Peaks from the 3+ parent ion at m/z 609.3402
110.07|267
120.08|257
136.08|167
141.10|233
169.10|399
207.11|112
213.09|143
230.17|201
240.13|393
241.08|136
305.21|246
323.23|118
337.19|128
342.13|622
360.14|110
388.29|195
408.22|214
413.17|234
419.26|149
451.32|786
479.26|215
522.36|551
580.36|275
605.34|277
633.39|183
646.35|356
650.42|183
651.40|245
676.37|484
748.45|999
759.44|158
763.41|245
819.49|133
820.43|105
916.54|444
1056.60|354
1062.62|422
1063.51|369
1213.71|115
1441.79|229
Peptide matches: {"(tmtpro)-NWASGQDLQAK(tmtpro)": 0.99}
Elemental formula: C68[13C]14H130N18[15N]4O24
Monoisotopic mass: 1824.9979 Da
Share of listed intensity explained: 31%
Protein match: NADH dehydrogenase [ubiquinone] 1 alpha subcomplex subunit 7 (Ndufa7, F7FE81)
Taxon: Rattus norvegicus
Measured neutral mass: 1824.999 Da
Explained peaks: whole tag at 305.21; b1 at 419.26; y1 at 451.32; y2 at 522.36; b2 at 605.34; y3-NH3 at 633.39; y3 at 650.42; b3 at 676.37; b4 at 763.41; b5 at 820.43; b7 at 1063.51

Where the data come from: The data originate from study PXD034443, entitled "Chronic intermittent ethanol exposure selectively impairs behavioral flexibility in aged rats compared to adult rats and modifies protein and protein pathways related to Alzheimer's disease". Taxonomy: Rattus norvegicus. Recorded for this sample: material: hippocampus; time: young adult (8 weeks old at start); tmt mix: ethanol gavage and water gavage rats; fraction: 8. Protein digestion was performed with trypsin. Acquisition instrument: Q Exactive HF.